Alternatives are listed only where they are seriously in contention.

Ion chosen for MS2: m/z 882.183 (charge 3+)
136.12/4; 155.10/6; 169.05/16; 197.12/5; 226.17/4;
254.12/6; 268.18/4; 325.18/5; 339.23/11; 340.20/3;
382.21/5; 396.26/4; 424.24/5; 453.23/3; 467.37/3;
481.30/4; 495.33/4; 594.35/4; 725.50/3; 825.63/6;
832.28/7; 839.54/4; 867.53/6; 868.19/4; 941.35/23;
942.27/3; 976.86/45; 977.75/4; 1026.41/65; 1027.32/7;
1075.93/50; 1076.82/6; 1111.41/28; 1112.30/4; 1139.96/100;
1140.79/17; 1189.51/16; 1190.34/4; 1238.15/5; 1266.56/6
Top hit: IGPVGAVVAFAILIAIVCYITQTRR (0.90)
Modified residues: none; Formula: C123H206N32O30S; Calculated mass: 2643.5298 Da; Share of listed intensity explained: 77%; Bond coverage: 11 of 24; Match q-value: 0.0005; Protein: Myelin-associated glycoprotein (Mag, P20917); Residues: 514-538; Organism: Mus musculus; Precursor neutral mass: 2643.527 Da
Annotated peaks:
136.12/4 (imm Y); 155.10/6 (?); 169.05/16 (?); 197.12/5 (?); 226.17/4 (?);
254.12/6 (?); 268.18/4 (b3+); 325.18/5 (?); 339.23/11 (a4+); 340.20/3 (?);
382.21/5 (?); 396.26/4 (a5+); 424.24/5 (b5+); 453.23/3 (?); 467.37/3 (a6+);
481.30/4 (?); 495.33/4 (b6+); 594.35/4 (b7+); 725.50/3 (?); 825.63/6 (y23+++);
832.28/7 (y14++); 839.54/4 (?); 867.53/6 (y15++); 868.19/4 (?); 941.35/23 (y16++);
942.27/3 (?); 976.86/45 (y17++); 977.75/4 (?); 1026.41/65 (y18++); 1027.32/7 (?);
1075.93/50 (y19++); 1076.82/6 (?); 1111.41/28 (y20++); 1112.30/4 (?); 1139.96/100 (y21++);
1140.79/17 (?); 1189.51/16 (y22++); 1190.34/4 (?); 1238.15/5 (?); 1266.56/6 (y24++)

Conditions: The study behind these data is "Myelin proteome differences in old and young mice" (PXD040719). Sample: Mus musculus. Experimental condition: strain: C57BL/6J; material: sciatic nerve myelin fraction (pooled nerves); extract: myelin isolated by sucrose gradient ultracentrifugation. The enzyme used for digestion was trypsin. Fragment spectra were generated by HCD and measured on Orbitrap Fusion Lumos. Fragment m/z values are accurate only to about 0.5.